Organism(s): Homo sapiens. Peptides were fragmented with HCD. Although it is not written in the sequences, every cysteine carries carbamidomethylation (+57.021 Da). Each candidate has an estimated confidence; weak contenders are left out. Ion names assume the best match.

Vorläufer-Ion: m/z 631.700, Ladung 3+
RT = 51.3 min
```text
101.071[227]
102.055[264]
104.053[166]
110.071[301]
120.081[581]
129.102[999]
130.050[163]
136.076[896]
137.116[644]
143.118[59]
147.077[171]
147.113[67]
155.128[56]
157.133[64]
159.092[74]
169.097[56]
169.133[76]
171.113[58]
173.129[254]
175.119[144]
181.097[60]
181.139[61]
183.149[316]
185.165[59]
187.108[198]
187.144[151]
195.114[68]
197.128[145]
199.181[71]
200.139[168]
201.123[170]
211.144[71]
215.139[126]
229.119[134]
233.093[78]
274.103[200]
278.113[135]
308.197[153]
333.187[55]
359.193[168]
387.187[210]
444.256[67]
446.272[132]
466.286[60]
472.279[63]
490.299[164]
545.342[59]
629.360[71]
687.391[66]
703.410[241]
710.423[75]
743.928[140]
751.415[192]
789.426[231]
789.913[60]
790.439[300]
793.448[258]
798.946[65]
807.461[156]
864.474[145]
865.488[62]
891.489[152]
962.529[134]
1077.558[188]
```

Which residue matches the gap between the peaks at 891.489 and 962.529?
The gap amounts to 71.040; the matching residue is alanine (A) at residue mass 71.037.

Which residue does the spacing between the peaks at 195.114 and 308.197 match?
The gap amounts to 113.083; the matching residue is leucine or isoleucine (L/I) at residue mass 113.084.

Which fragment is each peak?
y1 175.119 | y3 333.187 | y4 446.272 | y5 545.342 | y7 703.410 | y8 790.439 | y9 891.489 | y10 962.529 | y11 1077.558 | y16++ 793.448 | b2 195.114 | b3 308.197 | b9++ 466.286 | b17-H2O++ 807.461

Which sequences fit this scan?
{"PPIPVAKIDATSASVLASR": "99%"}